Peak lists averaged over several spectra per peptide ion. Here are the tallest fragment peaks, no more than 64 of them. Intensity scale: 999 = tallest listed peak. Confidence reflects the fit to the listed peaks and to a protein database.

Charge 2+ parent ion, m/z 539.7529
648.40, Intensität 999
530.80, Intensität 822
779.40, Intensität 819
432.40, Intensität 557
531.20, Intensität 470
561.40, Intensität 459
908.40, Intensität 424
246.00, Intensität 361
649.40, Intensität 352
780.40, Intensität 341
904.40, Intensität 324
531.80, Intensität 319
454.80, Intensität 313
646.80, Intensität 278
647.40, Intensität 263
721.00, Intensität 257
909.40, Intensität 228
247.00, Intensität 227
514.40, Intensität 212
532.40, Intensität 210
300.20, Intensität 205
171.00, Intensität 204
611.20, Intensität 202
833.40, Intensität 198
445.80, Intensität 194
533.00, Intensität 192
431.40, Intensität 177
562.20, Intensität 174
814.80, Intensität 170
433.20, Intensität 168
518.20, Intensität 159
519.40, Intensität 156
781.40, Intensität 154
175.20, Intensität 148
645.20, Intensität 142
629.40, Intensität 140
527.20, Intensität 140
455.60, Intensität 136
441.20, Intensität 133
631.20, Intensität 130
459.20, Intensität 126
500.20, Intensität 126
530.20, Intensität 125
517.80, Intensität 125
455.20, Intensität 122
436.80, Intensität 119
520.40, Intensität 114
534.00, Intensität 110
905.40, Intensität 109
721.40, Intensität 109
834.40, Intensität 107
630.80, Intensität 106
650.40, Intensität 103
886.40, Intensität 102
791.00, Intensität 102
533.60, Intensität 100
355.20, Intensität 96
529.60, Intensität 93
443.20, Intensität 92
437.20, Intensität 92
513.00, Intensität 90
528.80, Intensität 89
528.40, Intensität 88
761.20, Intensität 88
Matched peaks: 171.00 is b2; 175.20 is y1; 246.00 is y2; 300.20 is b3; 431.40 is b4; 432.40 is y3; 433.20 is y3 M+1; 454.80 is y7++; 500.20 is b5-H2O; 518.20 is b5; 530.80 is parent-H2O++; 561.40 is y4; 629.40 is b6-H2O; 647.40 is b6; 648.40 is y5; 649.40 is y5 M+1; 779.40 is y6; 780.40 is y6 M+1; 833.40 is b7; 834.40 is b7 M+1; 886.40 is b8-H2O; 904.40 is b8; 905.40 is b8 M+1; 908.40 is y7; 909.40 is y7 M+1
Possible peptides:
1. GLEMSEWAR [secure]
Mods: none | Chemical formula: C46H71N13O15S | Bonds covered: 7 of 8 | Order not shown by the fragments: G1-L2

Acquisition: Sample organism: Danio rerio. Fragmentation: CID. MS2 resolution: low (0.5 m/z tolerance).